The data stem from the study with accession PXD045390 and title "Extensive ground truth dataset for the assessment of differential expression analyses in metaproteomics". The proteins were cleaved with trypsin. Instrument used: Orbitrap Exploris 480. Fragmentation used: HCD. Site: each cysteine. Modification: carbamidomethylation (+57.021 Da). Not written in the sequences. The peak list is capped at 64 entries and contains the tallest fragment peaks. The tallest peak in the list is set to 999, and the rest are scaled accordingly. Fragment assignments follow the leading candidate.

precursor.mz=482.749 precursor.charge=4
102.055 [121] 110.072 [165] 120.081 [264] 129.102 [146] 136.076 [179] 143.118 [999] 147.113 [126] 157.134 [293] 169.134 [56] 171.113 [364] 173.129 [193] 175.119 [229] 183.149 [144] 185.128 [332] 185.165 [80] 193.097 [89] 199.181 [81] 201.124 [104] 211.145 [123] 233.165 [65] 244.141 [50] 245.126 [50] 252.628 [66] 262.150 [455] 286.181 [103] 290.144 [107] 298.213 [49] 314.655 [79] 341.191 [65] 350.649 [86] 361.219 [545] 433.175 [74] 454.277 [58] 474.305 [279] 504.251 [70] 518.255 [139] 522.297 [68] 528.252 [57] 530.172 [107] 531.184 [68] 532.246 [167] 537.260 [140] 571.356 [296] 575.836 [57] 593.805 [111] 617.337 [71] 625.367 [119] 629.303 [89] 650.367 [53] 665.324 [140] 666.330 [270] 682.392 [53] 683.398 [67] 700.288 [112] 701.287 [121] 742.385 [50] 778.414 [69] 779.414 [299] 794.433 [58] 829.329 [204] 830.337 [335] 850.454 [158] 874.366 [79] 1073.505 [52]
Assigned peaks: {"y1 +K": 147.11, "y3 +GH": 341.19, "y4 +I": 454.28, "y5 +Y": 617.34, "y9": 1073.51, "y9²⁺": 537.26, "y10²⁺ +I": 593.81, "b2 +LG": 171.11, "b4 +M(+15.99)D": 433.18, "b5 +V": 532.25, "b6 +P": 629.30, "b7 +L": 742.39, "y1-H2O": 129.10, "y9-H2O²⁺": 528.25, "a2": 143.12, "a5": 504.25, "imm. H": 110.07, "imm. F": 120.08, "imm. Y": 136.08}
Plausible peptides:
1) LGM(+15.99)DVPLIGDFHYIGHK [very strong]
Formula: C89H134N22O24S | Explained intensity: 33% | Bonds covered: 10 of 16 | Observed mass: 1926.967 Da
Probably mixed in: LALFLDDR [z=2] - y1 175.12, b2 185.13, y2 290.14, b3 298.21, y4 518.26, y5 665.32, y6 778.41